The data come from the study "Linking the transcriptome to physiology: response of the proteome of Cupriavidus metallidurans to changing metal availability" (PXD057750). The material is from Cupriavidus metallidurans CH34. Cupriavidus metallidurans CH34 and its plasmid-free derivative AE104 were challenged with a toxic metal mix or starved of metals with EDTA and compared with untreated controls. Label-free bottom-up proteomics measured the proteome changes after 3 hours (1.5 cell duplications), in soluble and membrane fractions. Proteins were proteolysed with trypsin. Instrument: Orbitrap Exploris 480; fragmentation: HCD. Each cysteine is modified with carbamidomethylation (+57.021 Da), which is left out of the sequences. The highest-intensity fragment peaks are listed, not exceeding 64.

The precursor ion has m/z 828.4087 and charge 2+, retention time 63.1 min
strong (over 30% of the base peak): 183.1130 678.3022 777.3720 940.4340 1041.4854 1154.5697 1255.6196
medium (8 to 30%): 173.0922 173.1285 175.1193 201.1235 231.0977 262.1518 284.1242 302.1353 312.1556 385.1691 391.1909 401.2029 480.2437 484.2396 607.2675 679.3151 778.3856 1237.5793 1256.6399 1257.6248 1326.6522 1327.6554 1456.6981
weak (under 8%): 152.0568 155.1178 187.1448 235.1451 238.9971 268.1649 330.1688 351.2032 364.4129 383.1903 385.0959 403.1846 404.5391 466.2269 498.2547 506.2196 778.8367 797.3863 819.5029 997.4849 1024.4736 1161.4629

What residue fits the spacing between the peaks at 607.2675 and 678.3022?
Peak-to-peak difference 71.0347; matches alanine (A), residue mass 71.0371.

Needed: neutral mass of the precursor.
1654.803 Da, which is the difference m/z − 1.00728 multiplied by 2.

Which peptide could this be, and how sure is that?
VTEATLTYVATDESR - firm

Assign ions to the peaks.
173.0922 (internal AT) | 173.1285 (a2) | 175.1193 (y1) | 183.1130 (b2-H2O) | 201.1235 (b2) | 231.0977 (internal TE) | 262.1518 (y2) | 284.1242 (internal TEA-H2O) | 302.1353 (internal TEA) | 312.1556 (b3-H2O) | 330.1688 (b3) | 383.1903 (b4-H2O) | 391.1909 (y3) | 401.2029 (b4) | 403.1846 (internal TEAT) | 484.2396 (b5-H2O) | 506.2196 (y4) | 607.2675 (y5) | 678.3022 (y6) | 777.3720 (y7) | 940.4340 (y8) | 1041.4854 (y9) | 1154.5697 (y10) | 1255.6196 (y11) | 1326.6522 (y12) | 1327.6554 (y12 13C)

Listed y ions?
y1, y2, y3, y4, y5, y6, y7, y8, y9, y10, y11 and y12.

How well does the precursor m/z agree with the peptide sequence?
Referenced to the computed m/z of 828.4098, the error is -1.3 ppm.

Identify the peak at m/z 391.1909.
The m/z 391.1909 peak is y3, meaning the last 3 residues (ESR), charge 1+.

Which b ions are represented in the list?
b2, b3 and b4.